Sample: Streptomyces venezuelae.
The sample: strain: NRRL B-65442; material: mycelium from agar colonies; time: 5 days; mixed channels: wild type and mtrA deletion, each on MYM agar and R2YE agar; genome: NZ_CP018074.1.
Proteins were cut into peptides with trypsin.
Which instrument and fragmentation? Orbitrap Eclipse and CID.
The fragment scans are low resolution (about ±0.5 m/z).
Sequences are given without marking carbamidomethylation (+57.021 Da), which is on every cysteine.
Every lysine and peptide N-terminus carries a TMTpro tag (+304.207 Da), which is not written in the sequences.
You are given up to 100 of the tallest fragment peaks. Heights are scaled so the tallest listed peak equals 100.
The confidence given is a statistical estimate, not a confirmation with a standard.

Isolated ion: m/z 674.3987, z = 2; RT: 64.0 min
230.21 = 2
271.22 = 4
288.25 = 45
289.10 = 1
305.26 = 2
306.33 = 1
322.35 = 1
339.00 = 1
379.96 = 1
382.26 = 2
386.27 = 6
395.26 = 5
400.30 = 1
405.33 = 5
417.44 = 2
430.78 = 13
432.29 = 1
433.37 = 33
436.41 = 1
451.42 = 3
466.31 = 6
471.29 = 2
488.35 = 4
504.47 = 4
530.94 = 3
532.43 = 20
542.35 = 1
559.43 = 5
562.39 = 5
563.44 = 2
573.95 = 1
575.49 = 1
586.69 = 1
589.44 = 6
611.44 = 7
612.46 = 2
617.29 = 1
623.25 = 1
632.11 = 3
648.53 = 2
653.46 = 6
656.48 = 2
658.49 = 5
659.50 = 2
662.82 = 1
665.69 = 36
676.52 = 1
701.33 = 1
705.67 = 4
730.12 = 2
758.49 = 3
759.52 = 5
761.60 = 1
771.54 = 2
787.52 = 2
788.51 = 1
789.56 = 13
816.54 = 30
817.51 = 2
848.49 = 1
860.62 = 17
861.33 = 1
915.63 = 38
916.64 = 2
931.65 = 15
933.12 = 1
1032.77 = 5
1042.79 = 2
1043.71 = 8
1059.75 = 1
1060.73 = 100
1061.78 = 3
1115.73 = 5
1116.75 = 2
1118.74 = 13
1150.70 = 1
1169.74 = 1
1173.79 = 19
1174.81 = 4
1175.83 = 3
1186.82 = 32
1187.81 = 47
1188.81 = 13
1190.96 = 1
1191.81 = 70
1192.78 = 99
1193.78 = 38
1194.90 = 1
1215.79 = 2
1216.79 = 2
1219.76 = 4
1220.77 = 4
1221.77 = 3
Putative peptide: QVGSLAAELR
Confidence in the match: confident, 99%
Calculated mass: 1346.7843 Da; Mass error: -1.0 ppm; Explained intensity: 48%; Measured neutral mass: 1346.783 Da
Fragment assignments: 288.25 [y2], 488.35 [y4], 559.43 [y5], 759.52 [y7], 816.54 [y8], 915.63 [y9], 433.37 [b1], 532.43 [b2], 589.44 [b3], 789.56 [b5], 860.62 [b6], 931.65 [b7], 1060.73 [b8], 1173.79 [b9], 471.29 [y4-NH3], 658.49 [b4-H2O], 1043.71 [b8-NH3], 405.33 [a1], 504.47 [a2], 648.53 [a4], 1032.77 [a8], 665.69 [p-H2O++], 817.51 [y8 isotope], 916.64 [y9 isotope], 1061.78 [b8 isotope], 1174.81 [b9 isotope]